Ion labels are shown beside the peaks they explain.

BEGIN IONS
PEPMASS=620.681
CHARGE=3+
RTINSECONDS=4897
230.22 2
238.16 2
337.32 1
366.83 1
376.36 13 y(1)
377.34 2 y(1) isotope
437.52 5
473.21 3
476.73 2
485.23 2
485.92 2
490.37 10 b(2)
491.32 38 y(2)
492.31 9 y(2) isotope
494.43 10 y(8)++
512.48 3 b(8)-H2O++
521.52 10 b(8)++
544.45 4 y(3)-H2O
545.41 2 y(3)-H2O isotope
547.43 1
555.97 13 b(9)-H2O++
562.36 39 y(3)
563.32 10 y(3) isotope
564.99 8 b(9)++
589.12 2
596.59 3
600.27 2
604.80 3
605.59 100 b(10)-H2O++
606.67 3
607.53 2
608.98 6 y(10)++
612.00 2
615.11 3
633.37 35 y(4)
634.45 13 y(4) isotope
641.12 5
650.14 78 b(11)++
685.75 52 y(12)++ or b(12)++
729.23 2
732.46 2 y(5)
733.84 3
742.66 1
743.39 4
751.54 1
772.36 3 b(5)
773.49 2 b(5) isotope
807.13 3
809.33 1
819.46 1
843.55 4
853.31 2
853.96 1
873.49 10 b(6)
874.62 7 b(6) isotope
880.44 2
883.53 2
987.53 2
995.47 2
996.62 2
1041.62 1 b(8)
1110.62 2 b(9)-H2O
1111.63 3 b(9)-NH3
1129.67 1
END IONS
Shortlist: {"[+229.1629]-PYPGQTPASVAADK[+229.1629]": "99%"}
Modifications: a TMT 6/10/11-plex tag on the N-terminus and a TMT 6/10/11-plex tag on K14
Formula: C78[13C]8H136N18[15N]2O25
Theoretical neutral mass: 1859.0195 Da
Cleavages seen: 10 of 13
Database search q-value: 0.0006
From protein: Phytoene dehydrogenase (PAPYR_5236, A0ABQ8UIA1)
Location: 133-146
Species: Paratrimastix pyriformis

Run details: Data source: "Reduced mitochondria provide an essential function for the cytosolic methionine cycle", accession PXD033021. Biological source: Paratrimastix pyriformis. Sample conditions: material: cells; tmt channels: differential centrifugation subcellular fractions (LOPIT). Digestion protease: trypsin. Spectra from Orbitrap Fusion, fragmentation method CID. Expect fragment mass errors of up to 0.5 m/z.